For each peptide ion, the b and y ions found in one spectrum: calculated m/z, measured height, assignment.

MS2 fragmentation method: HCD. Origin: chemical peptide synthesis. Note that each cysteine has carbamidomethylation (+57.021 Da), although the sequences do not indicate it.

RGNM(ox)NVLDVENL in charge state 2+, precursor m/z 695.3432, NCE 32
132.102   7 = y1
246.145   22 = y2
344.663   26 = b6++
375.187   4 = y3
401.205   6 = b7++
458.719   16 = b8++
474.256   1 = y4
475.208   4 = b4
508.253   3 = b9++
572.774   1 = b10++
589.251   12 = b5
688.320   37 = b6
801.404   32 = b7
916.431   100 = b8
1015.499   26 = b9
1144.542   28 = b10
1258.584   4 = b11

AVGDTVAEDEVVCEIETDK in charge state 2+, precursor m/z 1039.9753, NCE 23
147.113   9 = y1
171.113   6 = b2
262.140   7 = y2
343.161   24 = b4
363.187   13 = y3
444.209   36 = b5
492.230   62 = y4
543.277   91 = b6
605.314   23 = y5
614.314   24 = b7
734.357   14 = y6
743.357   37 = b8
858.384   26 = b9
894.387   100 = y7
954.923   52 = y17++
987.427   34 = b10
993.456   96 = y8
1086.495   42 = b11
1092.524   36 = y9
1185.563   27 = b12
1221.567   31 = y10
1336.594   43 = y11
1465.636   31 = y12
1536.673   73 = y13

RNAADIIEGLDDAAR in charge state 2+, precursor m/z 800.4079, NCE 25
175.119   24 = y1
246.156   3 = y2
271.151   4 = b2
317.193   88 = y3
413.226   4 = b4
432.220   74 = y4
528.253   100 = b5
547.247   4 = y5
641.337   5 = b6
717.353   28 = y7
754.421   11 = b7
846.395   4 = y8
883.463   32 = b8
940.485   4 = b9
959.479   5 = y9
1053.569   4 = b10
1072.563   65 = y10
1168.596   36 = b11
1283.623   44 = b12
1425.697   9 = b14
1443.707   9 = y14

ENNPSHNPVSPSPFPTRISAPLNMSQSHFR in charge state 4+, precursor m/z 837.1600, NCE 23
175.119   31 = y1
244.093   39 = b2
358.136   16 = b3
381.188   23 = y6++
445.691   21 = b8++
495.225   29 = b9++
538.741   27 = b10++
546.278   34 = y4
582.302   15 = y15+++
587.268   15 = b11++
608.798   46 = y10++
630.784   17 = b12++
674.337   36 = y5
696.027   65 = y18+++
757.388   31 = y20+++
761.369   100 = y6
780.729   18 = b22+++
786.399   47 = y21+++
793.322   54 = b7
818.744   29 = b23+++
851.773   16 = y23+++
892.409   33 = y7
921.476   45 = y16++
989.444   48 = b9
995.010   22 = y17++
1006.452   53 = y8
1030.003   18 = b19++
1043.536   99 = y18++
1065.522   61 = b20++
1076.476   49 = b10
1087.052   37 = y19++
1135.579   82 = y20++
1170.590   44 = b22++
1179.095   99 = y21++
1228.629   46 = y22++